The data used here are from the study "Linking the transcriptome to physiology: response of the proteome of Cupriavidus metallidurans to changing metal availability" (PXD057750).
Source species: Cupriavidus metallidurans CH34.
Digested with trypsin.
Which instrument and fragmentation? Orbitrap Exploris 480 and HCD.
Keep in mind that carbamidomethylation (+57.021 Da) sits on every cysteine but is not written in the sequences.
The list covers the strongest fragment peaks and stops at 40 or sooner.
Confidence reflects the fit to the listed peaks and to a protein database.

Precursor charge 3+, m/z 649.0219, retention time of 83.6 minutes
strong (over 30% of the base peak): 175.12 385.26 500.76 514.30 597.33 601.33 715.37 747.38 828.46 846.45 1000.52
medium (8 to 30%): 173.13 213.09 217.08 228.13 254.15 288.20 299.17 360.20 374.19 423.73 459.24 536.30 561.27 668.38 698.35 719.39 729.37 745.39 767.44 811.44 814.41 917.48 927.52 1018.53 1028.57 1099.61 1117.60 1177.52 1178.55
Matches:
1. PPTHGGTVVATVLNSPELR | 99%
Modified residues: none; Theoretical neutral mass: 1944.0429 Da; Bond coverage: 10 of 18; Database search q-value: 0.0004; Species: Cupriavidus metallidurans; Measured neutral mass: 1944.044 Da
Labelled peaks: 175.12 y1 | 228.13 int. LN | 288.20 y2 | 374.19 b8++ | 423.73 b9++ | 459.24 b10++ | 500.76 b11-H2O++ | 514.30 y4 | 601.33 y5 | 698.35 y6-NH3 | 715.37 y6 | 719.39 a8 | 729.37 b8-H2O | 747.38 b8 | 811.44 y7-NH3 | 828.46 y7 | 846.45 b9 | 917.48 b10 | 927.52 y8 | 1000.52 b11-H2O | 1018.53 b11 | 1028.57 y9 | 1099.61 y10 | 1117.60 b12